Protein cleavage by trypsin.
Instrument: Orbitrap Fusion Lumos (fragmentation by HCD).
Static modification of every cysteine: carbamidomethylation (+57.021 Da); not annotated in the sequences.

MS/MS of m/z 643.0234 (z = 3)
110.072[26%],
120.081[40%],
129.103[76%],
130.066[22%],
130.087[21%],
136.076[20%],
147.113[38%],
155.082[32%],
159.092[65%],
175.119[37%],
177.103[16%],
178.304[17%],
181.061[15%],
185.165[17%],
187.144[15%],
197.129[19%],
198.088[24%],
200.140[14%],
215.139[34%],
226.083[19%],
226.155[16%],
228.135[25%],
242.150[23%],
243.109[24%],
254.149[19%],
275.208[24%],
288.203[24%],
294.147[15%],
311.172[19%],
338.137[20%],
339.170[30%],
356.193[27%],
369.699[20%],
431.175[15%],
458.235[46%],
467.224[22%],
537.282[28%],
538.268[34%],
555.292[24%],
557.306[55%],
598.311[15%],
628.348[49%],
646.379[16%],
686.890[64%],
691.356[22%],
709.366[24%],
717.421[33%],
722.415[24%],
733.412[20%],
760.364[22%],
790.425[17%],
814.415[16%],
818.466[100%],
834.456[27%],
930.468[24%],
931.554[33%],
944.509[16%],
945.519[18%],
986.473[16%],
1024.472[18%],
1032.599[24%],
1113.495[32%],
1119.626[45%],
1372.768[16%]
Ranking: no peptide assigned
Measured neutral mass: 1926.048 Da